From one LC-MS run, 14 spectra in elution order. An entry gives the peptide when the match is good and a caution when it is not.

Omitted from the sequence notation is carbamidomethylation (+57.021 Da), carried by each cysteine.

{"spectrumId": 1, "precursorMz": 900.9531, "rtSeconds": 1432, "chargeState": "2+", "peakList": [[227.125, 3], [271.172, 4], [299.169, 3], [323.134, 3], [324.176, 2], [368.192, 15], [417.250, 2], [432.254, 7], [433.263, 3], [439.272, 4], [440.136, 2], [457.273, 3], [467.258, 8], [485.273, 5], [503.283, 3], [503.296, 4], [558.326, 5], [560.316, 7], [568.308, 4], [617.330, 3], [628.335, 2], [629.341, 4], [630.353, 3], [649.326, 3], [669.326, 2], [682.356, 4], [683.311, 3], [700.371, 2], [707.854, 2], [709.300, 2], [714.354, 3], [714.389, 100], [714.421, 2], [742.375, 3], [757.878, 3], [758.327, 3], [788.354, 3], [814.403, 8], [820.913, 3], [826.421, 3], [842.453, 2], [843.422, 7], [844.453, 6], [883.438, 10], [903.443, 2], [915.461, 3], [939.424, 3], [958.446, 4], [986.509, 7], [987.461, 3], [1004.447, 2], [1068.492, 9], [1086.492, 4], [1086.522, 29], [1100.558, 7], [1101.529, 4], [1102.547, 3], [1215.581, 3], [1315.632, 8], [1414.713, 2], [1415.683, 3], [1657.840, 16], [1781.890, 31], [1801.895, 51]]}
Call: not identified
Part of the spectrum fits: AAGVSVTNNSGQPGGAASVR (2+), giving b4 = 299.169, y4 = 432.254, b6 = 485.273, y5 = 503.296, y6 = 560.316, y8 = 714.389, b9 = 814.403, y9 = 842.453, b12 = 1086.522, y14 = 1315.632

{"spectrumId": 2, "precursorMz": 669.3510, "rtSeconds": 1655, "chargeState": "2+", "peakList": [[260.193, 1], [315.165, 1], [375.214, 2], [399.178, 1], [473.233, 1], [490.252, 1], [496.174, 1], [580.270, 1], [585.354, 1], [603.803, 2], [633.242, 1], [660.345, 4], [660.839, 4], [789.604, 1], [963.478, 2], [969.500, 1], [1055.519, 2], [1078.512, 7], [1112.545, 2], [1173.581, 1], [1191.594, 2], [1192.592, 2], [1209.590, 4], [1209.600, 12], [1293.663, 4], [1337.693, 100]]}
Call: no reliable match

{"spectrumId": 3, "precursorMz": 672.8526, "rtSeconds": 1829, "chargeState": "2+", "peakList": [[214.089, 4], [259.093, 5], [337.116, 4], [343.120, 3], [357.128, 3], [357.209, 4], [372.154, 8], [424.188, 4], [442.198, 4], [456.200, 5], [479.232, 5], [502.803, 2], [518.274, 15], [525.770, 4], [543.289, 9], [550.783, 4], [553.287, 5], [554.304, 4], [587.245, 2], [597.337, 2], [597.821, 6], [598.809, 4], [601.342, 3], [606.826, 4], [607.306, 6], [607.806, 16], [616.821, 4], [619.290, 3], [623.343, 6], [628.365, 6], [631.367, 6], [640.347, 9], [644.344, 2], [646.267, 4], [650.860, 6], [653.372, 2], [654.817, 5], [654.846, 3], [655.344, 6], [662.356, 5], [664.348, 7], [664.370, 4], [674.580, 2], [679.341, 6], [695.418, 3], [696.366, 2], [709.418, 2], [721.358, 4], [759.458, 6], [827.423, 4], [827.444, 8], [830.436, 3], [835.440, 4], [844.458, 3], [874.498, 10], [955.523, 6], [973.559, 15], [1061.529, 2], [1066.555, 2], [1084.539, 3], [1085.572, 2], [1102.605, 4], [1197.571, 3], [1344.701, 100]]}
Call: unassigned

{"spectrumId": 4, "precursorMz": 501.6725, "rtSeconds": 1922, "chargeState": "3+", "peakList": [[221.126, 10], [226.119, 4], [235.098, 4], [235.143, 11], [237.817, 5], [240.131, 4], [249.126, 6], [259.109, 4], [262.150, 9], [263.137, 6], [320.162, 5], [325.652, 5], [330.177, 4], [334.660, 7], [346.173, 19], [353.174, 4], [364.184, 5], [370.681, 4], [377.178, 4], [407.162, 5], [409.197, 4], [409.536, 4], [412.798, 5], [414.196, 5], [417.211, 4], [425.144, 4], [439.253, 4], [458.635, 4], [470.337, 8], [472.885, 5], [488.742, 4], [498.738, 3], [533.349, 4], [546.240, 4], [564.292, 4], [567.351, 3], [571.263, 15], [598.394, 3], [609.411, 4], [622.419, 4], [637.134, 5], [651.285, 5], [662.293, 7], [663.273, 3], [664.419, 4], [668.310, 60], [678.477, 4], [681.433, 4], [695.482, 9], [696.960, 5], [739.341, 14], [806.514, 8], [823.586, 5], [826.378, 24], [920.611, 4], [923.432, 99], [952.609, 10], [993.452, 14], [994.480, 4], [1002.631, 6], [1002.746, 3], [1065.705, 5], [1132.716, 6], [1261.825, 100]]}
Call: LKPVIEKPKPILK [80%]
Fragment assignments: int(PVIE) = 439.253, y4 = 470.337, y9^2+ = 533.349, int(PVIEK) = 567.351, b11^2+ = 622.419, y6 = 695.482, y7 = 823.586, y8 = 952.609, y9 = 1065.705, y11 = 1261.825
Probable second peptide in the scan: YVTFAPSAPGHDSR (3+), giving y2 = 262.150, b2 = 263.137, b3 = 364.184, y3 = 377.178, y5 = 571.263, y6 = 668.310, y8 = 826.378, y9 = 923.432

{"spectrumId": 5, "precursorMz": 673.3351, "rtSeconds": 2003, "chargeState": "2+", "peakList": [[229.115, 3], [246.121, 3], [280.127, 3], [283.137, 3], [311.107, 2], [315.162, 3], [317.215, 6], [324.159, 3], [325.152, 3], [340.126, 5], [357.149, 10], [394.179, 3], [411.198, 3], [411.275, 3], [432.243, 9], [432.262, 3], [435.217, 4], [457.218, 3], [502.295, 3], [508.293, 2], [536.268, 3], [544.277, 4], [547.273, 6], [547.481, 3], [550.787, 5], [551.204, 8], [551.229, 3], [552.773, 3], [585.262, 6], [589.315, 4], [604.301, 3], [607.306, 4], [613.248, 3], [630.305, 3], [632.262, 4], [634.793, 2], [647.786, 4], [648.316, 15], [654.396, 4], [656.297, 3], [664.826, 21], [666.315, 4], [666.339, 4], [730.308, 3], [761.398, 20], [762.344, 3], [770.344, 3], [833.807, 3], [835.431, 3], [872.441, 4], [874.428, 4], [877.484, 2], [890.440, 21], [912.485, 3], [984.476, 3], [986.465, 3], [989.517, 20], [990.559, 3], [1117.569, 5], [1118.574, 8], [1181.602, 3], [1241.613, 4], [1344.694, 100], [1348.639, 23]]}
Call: not identified

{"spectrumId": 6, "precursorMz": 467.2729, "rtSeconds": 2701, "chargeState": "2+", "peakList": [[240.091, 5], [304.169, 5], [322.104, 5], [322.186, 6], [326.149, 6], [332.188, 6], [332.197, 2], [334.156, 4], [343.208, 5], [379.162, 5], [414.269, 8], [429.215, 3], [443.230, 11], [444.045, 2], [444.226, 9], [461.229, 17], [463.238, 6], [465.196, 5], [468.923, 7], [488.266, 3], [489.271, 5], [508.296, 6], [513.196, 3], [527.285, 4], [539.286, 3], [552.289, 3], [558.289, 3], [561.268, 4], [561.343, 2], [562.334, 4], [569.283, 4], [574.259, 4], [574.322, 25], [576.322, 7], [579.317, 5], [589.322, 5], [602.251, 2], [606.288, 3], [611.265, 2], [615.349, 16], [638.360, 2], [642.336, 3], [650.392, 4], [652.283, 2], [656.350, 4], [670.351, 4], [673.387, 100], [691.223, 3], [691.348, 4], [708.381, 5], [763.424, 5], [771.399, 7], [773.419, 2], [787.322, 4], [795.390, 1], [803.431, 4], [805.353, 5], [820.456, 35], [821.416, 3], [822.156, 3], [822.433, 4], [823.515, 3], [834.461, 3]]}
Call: no peptide assigned

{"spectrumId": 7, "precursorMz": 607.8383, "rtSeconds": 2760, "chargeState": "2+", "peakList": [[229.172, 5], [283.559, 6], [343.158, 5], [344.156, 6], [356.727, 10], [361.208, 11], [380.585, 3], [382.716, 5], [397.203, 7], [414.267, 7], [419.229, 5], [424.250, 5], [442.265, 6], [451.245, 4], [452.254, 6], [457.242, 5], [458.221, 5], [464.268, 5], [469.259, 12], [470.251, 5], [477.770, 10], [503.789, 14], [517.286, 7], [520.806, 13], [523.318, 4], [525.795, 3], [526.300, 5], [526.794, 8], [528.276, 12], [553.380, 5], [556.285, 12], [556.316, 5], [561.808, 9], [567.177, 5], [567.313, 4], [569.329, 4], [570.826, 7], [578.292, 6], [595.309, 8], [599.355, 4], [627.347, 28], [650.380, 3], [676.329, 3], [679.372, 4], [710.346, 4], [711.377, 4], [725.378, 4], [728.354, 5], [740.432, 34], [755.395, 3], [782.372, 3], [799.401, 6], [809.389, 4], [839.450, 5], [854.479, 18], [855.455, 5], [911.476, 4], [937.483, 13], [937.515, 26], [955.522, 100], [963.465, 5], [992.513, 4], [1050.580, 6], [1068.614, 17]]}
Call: unassigned

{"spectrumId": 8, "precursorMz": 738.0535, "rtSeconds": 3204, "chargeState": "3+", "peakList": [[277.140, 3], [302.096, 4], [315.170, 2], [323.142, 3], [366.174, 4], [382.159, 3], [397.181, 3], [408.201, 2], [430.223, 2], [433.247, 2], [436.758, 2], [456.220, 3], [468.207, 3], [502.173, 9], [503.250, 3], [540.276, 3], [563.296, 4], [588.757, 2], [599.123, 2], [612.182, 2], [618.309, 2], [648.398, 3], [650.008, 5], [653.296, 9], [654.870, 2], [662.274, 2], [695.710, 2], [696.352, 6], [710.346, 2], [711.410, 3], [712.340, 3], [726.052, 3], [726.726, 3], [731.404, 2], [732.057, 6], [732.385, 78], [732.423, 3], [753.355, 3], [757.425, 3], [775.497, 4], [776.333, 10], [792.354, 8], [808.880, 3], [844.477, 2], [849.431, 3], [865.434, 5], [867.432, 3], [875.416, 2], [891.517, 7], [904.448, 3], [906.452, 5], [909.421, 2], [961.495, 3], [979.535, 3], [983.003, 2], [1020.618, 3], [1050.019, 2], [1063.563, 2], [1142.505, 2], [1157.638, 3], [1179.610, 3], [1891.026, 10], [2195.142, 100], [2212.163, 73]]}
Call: unknown

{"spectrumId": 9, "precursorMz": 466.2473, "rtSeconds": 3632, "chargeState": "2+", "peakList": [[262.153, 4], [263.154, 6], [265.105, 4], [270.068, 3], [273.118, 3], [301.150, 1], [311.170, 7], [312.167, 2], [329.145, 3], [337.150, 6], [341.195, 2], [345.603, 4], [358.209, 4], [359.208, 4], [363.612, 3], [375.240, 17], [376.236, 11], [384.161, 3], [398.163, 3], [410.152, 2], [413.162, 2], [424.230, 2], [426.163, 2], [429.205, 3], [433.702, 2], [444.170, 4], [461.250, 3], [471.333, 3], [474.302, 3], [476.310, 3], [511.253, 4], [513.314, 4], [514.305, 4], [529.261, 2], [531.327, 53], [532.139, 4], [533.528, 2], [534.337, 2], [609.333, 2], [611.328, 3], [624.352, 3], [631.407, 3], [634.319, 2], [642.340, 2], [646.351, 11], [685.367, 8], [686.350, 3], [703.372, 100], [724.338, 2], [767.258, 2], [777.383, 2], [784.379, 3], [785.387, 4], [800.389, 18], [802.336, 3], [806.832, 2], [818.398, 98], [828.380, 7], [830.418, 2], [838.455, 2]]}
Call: unassigned

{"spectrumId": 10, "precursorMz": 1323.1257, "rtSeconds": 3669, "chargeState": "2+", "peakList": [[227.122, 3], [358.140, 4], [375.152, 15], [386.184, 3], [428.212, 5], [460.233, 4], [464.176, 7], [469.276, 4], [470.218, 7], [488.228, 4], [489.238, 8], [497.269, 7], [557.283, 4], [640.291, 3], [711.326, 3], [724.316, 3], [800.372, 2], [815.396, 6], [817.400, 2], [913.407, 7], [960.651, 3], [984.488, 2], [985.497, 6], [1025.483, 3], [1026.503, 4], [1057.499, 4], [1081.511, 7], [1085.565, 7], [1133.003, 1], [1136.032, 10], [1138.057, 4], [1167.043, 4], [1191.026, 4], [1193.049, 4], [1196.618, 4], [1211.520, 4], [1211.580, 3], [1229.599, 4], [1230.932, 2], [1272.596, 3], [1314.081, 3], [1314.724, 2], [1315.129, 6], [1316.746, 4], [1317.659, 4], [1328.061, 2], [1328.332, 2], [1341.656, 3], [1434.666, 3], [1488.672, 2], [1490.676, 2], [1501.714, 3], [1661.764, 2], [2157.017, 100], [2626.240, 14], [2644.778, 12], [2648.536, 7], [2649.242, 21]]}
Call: unidentified
Part of the spectrum fits: TSADIPQTGITADYGQINSAYNDTK (2+), giving b4 = 375.152, y5 = 640.291, y6 = 711.326, y9 = 1025.483, b14 = 1434.666, y20 = 2157.017

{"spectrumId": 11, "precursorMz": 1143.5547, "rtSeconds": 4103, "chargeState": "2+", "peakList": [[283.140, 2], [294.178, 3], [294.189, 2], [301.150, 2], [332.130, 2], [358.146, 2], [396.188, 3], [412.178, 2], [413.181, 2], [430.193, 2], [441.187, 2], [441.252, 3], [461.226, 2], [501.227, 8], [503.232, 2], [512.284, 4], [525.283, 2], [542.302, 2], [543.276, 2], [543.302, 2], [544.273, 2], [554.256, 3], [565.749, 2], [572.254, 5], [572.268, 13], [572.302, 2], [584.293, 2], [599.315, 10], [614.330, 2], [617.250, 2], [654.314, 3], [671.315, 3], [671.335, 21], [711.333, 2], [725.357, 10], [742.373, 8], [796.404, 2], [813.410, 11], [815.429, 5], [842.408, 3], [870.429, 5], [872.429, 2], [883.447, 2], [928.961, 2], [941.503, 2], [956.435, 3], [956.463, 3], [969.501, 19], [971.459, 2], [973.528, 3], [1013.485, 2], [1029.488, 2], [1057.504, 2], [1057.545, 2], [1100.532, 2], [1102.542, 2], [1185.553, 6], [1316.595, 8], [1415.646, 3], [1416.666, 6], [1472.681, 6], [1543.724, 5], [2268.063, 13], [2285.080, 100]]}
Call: no reliable match
Part of the spectrum fits: TQAEAAVAAGVMQTNDQSAFFK (2+), giving b3 = 301.150, b4 = 430.193, y3 = 441.252, b5 = 501.227, y4 = 512.284, b6 = 572.268, y5 = 599.315, b7 = 671.335, b8 = 742.373, b9 = 813.410, y7 = 842.408, b10 = 870.429, b11 = 969.501, y10 = 1185.553, y11 = 1316.595, y13 = 1472.681, y14 = 1543.724

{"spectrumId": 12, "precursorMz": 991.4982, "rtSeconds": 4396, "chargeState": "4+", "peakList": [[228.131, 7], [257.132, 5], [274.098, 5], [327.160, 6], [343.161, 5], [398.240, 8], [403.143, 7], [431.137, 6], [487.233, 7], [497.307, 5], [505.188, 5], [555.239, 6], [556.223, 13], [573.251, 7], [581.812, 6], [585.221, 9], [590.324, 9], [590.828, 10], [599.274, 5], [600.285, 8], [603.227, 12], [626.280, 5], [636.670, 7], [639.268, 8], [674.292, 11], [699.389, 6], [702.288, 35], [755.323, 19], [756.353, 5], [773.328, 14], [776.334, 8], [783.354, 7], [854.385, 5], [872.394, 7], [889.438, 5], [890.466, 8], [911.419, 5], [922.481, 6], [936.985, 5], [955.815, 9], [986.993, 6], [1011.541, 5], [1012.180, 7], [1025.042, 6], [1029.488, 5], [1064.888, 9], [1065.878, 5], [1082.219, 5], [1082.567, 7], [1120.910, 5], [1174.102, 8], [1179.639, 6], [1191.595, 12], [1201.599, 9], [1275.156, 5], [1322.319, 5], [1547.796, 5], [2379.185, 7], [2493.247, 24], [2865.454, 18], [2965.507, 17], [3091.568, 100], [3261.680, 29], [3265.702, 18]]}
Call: no confident match

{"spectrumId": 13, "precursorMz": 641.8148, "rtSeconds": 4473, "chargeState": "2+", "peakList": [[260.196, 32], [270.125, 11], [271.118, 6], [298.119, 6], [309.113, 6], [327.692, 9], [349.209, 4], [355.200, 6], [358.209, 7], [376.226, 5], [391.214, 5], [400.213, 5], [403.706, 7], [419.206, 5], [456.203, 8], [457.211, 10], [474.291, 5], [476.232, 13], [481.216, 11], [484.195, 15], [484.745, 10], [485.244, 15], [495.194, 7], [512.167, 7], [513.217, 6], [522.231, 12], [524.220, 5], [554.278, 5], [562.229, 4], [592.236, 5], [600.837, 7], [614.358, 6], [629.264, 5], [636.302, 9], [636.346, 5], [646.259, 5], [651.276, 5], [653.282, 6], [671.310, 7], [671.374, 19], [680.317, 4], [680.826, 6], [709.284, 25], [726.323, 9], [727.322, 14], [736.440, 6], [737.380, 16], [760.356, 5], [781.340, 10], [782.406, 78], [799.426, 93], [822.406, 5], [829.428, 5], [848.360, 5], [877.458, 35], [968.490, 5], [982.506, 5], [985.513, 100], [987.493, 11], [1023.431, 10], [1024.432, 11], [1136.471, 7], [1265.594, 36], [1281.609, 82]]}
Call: no confident match

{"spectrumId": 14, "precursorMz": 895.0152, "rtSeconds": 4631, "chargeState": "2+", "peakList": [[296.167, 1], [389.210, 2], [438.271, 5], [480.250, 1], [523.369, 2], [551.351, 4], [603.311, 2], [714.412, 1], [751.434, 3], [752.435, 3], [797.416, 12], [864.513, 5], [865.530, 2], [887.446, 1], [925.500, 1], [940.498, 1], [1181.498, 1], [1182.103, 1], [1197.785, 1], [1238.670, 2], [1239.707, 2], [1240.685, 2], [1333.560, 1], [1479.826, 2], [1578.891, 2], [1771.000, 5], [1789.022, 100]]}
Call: IPANASDKQYLSIKLK [60%]
Fragment assignments: b8 = 797.416, y14 = 1578.891, prec = 1789.022

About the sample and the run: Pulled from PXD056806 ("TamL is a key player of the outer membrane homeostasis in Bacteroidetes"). The sample was obtained from Flavobacterium johnsoniae. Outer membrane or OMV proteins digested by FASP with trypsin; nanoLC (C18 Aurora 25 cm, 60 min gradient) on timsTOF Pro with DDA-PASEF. Recorded for this sample: medium: CYE medium. Digestion of the proteins employed trypsin. The spectra were recorded on timsTOF Pro.